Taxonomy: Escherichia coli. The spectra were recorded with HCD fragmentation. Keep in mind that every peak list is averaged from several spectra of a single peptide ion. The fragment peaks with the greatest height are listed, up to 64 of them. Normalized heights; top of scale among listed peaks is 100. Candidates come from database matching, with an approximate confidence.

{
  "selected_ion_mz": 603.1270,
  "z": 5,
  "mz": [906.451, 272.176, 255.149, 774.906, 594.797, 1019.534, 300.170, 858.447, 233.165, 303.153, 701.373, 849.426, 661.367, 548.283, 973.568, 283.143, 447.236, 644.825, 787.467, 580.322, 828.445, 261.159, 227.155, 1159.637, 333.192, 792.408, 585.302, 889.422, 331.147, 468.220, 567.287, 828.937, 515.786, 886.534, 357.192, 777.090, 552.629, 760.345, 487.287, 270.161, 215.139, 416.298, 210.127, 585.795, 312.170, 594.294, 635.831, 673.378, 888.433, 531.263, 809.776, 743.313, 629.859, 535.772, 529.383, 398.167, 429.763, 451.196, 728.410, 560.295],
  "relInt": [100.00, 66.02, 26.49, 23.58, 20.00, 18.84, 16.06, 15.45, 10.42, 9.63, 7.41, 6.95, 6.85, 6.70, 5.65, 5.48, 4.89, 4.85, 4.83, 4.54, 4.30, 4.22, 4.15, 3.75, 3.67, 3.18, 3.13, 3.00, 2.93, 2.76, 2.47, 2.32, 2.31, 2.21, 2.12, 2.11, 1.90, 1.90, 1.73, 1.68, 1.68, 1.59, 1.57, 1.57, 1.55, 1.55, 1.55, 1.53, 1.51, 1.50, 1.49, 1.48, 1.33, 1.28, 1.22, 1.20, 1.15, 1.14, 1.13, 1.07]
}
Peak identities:
mz,ion
416.298,y3 +LKR
529.383,y4 +I
787.467,y6 +EE
886.534,y7 +V
973.568,y8 +S
487.287,y8 2+
1159.637,y9 +W
580.322,y9 2+
629.859,y10 2+ +V
828.445,y14 2+
552.629,y14 3+
809.776,y21 3+
585.302,b7
468.220,b6-H2O
567.287,b7-H2O
828.937,y14 2+ M+1
Potential peptides:
  QAGATGVVTALHHIPNGEVWSVEEILKR (confidence 90%)
Backbone bonds with an ion: 9 of 27; Residues the ladder does not order: Q1-V7, V8-I14, P15-E18, L26-R28